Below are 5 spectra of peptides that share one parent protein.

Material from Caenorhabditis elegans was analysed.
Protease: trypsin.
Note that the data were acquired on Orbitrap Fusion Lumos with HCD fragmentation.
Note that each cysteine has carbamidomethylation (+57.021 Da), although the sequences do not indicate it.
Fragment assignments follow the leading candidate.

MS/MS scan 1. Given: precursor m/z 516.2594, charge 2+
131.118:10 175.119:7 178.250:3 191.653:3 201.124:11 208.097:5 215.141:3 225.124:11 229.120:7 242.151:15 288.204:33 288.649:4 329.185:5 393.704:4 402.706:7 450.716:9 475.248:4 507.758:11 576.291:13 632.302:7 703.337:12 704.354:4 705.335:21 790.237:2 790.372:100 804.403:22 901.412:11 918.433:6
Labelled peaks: y1 175.119, DI-CO internal 201.124, b2-NH3 225.124, DI internal 229.120, b2 242.151, y2 288.204, b3 329.185, y8-H2O^2+ 450.716, y5 632.302, y6 703.337, y7 790.372, y8-NH3 901.412, y8 918.433
What it could be:
1. LQSADNDIR (confident)

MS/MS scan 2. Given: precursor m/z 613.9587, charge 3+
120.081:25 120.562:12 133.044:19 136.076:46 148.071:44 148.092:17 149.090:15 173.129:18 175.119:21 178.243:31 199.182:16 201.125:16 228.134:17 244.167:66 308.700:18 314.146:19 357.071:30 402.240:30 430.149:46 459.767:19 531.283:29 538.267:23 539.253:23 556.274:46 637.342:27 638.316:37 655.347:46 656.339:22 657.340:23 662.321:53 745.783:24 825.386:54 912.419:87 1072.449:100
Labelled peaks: imm C(cam) 133.044, imm Y 136.076, y2 244.167, b3 314.146, y4 402.240, y5 531.283, b5-H2O 538.267, b5-NH3 539.253, b5 556.274, b6-H2O 637.342, b6-NH3 638.316, b6 655.347, y6 662.321, y7 825.386, y8 912.419, y9 1072.449
What it could be:
1. QNAIEVICSYMESAPK (confident)

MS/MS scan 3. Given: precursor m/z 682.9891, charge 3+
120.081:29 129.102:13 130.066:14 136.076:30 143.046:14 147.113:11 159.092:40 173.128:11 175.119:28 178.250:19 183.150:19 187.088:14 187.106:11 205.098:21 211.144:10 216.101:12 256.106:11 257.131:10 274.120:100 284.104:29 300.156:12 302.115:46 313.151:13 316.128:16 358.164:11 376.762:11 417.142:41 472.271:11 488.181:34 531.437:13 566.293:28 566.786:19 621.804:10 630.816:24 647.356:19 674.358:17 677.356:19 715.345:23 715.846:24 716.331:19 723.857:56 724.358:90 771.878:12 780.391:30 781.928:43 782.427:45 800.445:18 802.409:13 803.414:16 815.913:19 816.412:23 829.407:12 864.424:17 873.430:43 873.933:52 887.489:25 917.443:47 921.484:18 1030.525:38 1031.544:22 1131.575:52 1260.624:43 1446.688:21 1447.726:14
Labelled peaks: imm W 159.092, y1 175.119, a2 274.120, b2-H2O 284.104, DAI internal 300.156, b2 302.115, WE internal 316.128, b3 417.142, b4 488.181, y9^2+ 566.293, y10-H2O^2+ 621.804, y10^2+ 630.816, y5 674.358, y11-NH3^2+ 715.345, y11-NH3^2+ 13C 715.846, y11^2+ 723.857, y11^2+ 13C 724.358, y12-NH3^2+ 771.878, y12^2+ 780.391, y6 803.414, y13^2+ 815.913, y13^2+ 13C 816.412, y14-H2O^2+ 864.424, y14^2+ 873.430, y14^2+ 13C 873.933, y7 917.443, y8 1030.525, y9 1131.575, y10 1260.624, y11 1446.688
What it could be:
1. DWDAIWETLNEENKQR (confident)

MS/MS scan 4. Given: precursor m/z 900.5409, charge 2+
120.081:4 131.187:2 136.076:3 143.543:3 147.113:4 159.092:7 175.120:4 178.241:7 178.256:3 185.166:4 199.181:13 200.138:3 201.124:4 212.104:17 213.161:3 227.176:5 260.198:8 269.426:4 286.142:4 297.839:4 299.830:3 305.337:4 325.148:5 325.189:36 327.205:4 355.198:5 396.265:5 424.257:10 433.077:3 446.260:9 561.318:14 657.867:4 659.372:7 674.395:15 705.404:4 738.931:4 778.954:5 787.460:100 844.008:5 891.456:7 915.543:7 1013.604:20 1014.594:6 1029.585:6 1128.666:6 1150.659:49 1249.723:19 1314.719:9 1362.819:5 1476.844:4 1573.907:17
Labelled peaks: y1 147.113, LV-CO internal 185.166, a2 199.181, PN internal 212.104, LV internal 213.161, b2 227.176, y2 260.198, VGE internal 286.142, IPN internal 325.189, NLV internal 327.205, PNLV internal 424.257, y4 446.260, PNLVH internal 561.318, y6 659.372, PNLVHI internal 674.395, y13^2+ 738.931, y14-NH3^2+ 778.954, y14^2+ 787.460, y15^2+ 844.008, y9 1013.604, y10 1150.659, y11 1249.723, y12 1362.819, y13 1476.844, y14 1573.907
What it could be:
1. LIPNLVHILQNVGELK (confident)

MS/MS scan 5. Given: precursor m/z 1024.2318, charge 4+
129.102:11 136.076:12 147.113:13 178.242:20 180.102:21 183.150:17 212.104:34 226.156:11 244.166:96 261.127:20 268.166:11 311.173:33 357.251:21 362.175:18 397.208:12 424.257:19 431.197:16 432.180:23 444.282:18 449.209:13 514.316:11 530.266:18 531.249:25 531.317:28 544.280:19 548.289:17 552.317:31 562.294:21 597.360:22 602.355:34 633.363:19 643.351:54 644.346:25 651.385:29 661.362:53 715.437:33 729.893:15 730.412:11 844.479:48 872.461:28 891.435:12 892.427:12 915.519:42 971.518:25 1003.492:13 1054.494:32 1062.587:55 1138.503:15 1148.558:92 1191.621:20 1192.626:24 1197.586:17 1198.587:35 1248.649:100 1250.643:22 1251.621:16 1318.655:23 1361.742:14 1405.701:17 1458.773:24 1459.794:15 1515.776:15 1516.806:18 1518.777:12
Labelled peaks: y1-H2O 129.102, y1 147.113, PN internal 212.104, y2-H2O 226.156, y2 244.166, b2 261.127, GPL internal 268.166, VPN internal 311.173, y3 357.251, b3 362.175, PLGE internal 397.208, LVPN internal 424.257, b4-H2O 431.197, y4 444.282, b4 449.209, y5 531.317, b5-H2O 544.280, PNVLQ internal 552.317, b5 562.294, b6-CH4SO 597.360, y6 602.355, a6 633.363, b6-H2O 643.351, PNVLQV internal 651.385, b6 661.362, y7 715.437, y14^2+ 729.893, y8 844.479, b8 872.461, y9 915.519, b9 971.518, y10 1062.587, y11 1191.621, y11 13C 1192.626, y12 1248.649, y13 1361.742, y14 1458.773
What it could be:
1. LM(+15.99)TSLVPNVLQVCNETSDEDDSDGPLGEFAELASSLPK (confident)

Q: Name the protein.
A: Importin N-terminal domain-containing protein (imb-3, Q9N5V3).

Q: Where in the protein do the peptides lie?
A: LQSADNDIR (13-21), DWDAIWETLNEENKQR (68-83), LMTSLVPNVLQVCNETSDEDDSDGPLGEFAELASSLPK (207-244), QNAIEVICSYMESAPK (272-287), LIPNLVHILQNVGELK (531-546).

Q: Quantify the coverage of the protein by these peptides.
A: The sequence coverage is 95 of 1092 residues, equal to 9%.